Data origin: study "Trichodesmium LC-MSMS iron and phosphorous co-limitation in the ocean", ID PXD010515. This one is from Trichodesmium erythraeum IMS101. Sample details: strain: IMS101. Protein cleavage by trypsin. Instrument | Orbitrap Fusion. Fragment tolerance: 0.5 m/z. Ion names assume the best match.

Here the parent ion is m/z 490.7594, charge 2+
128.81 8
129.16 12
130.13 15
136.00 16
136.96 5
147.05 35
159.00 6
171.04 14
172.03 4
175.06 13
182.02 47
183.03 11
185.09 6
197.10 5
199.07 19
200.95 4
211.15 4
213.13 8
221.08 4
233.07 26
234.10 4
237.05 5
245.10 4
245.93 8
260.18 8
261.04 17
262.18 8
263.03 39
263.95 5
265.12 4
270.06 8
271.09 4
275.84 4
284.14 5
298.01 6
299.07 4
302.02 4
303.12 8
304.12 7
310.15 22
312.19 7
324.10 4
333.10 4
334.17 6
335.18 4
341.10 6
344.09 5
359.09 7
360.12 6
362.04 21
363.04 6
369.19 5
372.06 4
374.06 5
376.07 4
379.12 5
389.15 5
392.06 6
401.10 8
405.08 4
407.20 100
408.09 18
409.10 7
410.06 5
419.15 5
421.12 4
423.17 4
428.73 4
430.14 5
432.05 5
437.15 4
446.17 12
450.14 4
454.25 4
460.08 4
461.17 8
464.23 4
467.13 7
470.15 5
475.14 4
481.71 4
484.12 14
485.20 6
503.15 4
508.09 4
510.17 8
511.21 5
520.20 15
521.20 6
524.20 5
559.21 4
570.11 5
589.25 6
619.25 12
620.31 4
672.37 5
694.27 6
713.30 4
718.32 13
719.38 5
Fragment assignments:
y_1	147.05
y_2	310.15
y_3	407.20
y_4	520.20
y_4++	261.04
y_5	619.25
y_6	718.32
b_2	263.03
b_3	362.04
b_4	461.17
y_3-H2O	389.15
b_2-NH3	245.93
b_3-H2O	344.09
imm(Y)	136.00
b_3 isotope	363.04
y_3 isotope	408.09
y_4 isotope	521.20
y_5 isotope	620.31
y_6 isotope	719.38
Potential peptides:
- DM(+15.99)VVIPYK [near certain, 99%]
Molecular formula: C45H73N9O13S; Monoisotopic mass: 979.5049 Da; Explained intensity: 39%; Cleavages seen: 6 of 7; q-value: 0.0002; From protein: Glucose-6-phosphate isomerase (pgi, Q10XI2); Measured neutral mass: 979.504 Da; Order not shown by the fragments: D1-M2